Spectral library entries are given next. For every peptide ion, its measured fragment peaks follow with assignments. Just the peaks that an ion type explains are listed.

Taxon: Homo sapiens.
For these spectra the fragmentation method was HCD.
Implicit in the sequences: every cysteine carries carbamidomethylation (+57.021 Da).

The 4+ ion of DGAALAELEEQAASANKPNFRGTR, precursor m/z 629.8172
101.071(6) <imm(Q)>
102.055(11) <imm(E)>
145.061(9) <a2>
157.134(27) <internal AL-CO>
173.056(63) <b2>
173.092(12) <internal AE-CO>
175.119(8) <y1>
185.128(27) <internal AL>
200.102(7) <internal QA>
201.087(25) <internal AE>
215.139(13) <internal EL-CO>
216.097(11) <a3>
243.133(13) <internal EL>
244.092(100) <b3>
314.171(17) <internal LAE>
315.130(37) <b4>
424.229(11) <y7 2+>
428.212(7) <b5>
545.300(5) <y9 2+>
580.823(5) <y10 2+>
624.333(31) <y11 2+>
659.851(42) <y12 2+>
686.858(7) <y13-NH3 2+>
695.370(52) <y13 2+>
750.886(12) <y14-NH3 2+>
759.398(35) <y14 2+>
815.415(9) <y15-NH3 2+>
823.922(53) <y15 2+>
879.936(14) <y16-NH3 2+>
888.443(51) <y16 2+>
944.986(34) <y17 2+>
1009.507(14) <y18 2+>
1045.029(18) <y19 2+>
Confidence in the match: 0.99

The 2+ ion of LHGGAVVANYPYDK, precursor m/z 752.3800
110.072(33) <imm(H)>
129.102(9) <y1-H2O>
130.086(4) <y1-NH3>
136.076(10) <imm(Y)>
147.113(9) <y1>
195.088(10) <internal HG>
223.155(24) <a2>
251.150(100) <b2>
262.139(15) <y2>
308.171(18) <b3>
323.146(4) <internal HGGA>
376.151(9) <internal PYD>
425.203(9) <y3>
436.230(10) <b5>
522.255(59) <y4>
535.298(17) <b6>
634.365(7) <b7>
685.319(12) <y5>
695.842(27) <y13 2+>
705.406(4) <b8>
799.360(9) <y6>
819.448(4) <b9>
870.397(18) <y7>
969.468(12) <y8>
982.512(9) <b10>
1068.535(11) <y9>
1196.598(14) <y11>
1253.615(74) <y12>
Confidence in the match: 0.99

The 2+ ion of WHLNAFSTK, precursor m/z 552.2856
110.071(44) <imm(H)>
120.080(27) <imm(F)>
129.102(33) <y1-H2O>
130.086(26) <y1-NH3>
147.112(28) <y1>
159.091(100) <imm(W)>
228.134(19) <internal LN>
248.160(25) <y2>
299.170(28) <internal LNA>
324.145(68) <b2>
335.191(24) <y3>
437.228(19) <b3>
459.244(50) <y8 2+>
482.259(15) <y4>
543.768(11) <precursor-NH3 2+>
605.282(15) <b5-NH3>
667.339(27) <y6>
780.421(41) <y7>
Confidence in the match: 0.99

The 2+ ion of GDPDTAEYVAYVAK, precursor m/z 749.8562
129.102(12) <y1-H2O>
136.076(20) <imm(Y)>
147.113(16) <y1>
173.055(7) <b2>
185.092(24) <internal DP-CO>
213.087(100) <internal DP>
217.082(8) <internal DT>
218.150(39) <y2>
296.124(19) <internal PDT-H2O>
314.134(48) <internal PDT>
317.218(23) <y3>
334.177(13) <internal YVA>
463.219(8) <internal AEYV>
480.282(30) <y4>
486.178(20) <b5>
514.214(23) <internal PDTAE>
539.211(10) <b6-H2O>
551.319(38) <y5>
557.220(18) <b6>
650.387(34) <y6>
654.827(57) <y12-H2O 2+>
663.831(79) <y12 2+>
686.259(6) <b7>
813.450(67) <y7>
942.492(73) <y8>
1013.530(64) <y9>
1114.576(54) <y10>
1229.605(34) <y11>
1326.663(10) <y12>
Confidence in the match: 0.99